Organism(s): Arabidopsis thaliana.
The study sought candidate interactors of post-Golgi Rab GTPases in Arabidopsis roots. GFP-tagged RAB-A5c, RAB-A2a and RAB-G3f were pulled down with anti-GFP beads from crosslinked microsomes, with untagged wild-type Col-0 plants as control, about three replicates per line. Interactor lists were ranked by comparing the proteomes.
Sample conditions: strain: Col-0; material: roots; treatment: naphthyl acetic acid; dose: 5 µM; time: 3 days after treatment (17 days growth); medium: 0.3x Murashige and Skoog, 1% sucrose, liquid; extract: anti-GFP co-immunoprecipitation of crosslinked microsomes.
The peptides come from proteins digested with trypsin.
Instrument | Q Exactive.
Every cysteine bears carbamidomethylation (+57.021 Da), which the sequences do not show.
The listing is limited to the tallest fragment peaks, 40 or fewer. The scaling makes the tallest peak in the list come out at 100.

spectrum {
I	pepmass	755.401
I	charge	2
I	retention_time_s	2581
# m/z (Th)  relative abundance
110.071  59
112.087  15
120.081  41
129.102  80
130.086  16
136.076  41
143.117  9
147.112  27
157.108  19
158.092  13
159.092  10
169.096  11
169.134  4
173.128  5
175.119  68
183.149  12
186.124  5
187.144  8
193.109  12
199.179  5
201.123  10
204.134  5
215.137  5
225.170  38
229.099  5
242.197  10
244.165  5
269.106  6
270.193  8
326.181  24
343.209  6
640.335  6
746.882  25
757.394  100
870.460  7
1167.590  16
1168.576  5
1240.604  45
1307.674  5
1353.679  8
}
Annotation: 112.087 imm R-NH3, 157.108 y(1)-H2O, 158.092 y(1)-NH3, 159.092 imm W, 175.119 y(1), 242.197 a(2), 270.193 b(2), 326.181 y(3)-NH3, 343.209 y(3), 640.335 b(6), 746.882 prec-NH3++, 870.460 y(8), 1167.590 b(11), 1240.604 y(12), 1353.679 y(13)
What it could be:
1) RIPSGELWGGNPAR	0.90
Mods: none
Theoretical neutral mass: 1508.7848 Da
Explained intensity: 35%
Cleavages seen: 5 of 13
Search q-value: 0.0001
Stretches of unproven order: P3-E6, L7-N11, P12-A13